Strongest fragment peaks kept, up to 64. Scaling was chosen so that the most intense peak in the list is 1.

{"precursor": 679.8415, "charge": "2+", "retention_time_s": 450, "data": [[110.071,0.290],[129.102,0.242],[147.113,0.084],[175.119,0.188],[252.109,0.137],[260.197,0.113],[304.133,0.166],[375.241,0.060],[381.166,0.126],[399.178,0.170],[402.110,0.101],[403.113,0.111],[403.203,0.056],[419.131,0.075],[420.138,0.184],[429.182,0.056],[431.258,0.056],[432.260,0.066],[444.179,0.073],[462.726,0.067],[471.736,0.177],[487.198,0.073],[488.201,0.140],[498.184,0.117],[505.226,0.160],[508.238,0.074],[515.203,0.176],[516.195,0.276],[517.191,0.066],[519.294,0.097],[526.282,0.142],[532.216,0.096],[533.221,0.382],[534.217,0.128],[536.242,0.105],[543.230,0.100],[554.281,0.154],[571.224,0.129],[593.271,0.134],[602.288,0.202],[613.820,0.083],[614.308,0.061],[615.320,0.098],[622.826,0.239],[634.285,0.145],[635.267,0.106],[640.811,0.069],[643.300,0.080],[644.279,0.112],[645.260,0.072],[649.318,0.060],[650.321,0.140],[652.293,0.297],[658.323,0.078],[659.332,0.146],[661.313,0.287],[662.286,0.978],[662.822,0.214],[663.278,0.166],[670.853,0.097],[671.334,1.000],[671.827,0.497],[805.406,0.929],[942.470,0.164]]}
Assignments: [(110.07, "immonium H"), (175.12, "y1"), (304.13, "b3"), (403.20, "y7²⁺"), (462.73, "y8-H2O²⁺"), (471.74, "y8²⁺"), (526.28, "a5"), (554.28, "b5"), (671.33, "precursor-NH3²⁺"), (805.41, "y7"), (942.47, "y8")]
Suggested sequence: TCVLHPASHTHR
P(correct): 90%
Formula: C57H91N21O16S
Intensity explained: 29%
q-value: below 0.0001
Source protein: O-acetylhomoserine/O-acetylserine sulfhydrylase (Amuc_0790, B2UQ89)
Neutral mass: 1357.668 Da

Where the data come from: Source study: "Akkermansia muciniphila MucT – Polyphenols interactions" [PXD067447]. Species: Akkermansia muciniphila ATCC BAA-835. Digest: trypsin. Instrument and fragmentation method: Orbitrap Exploris 480, HCD.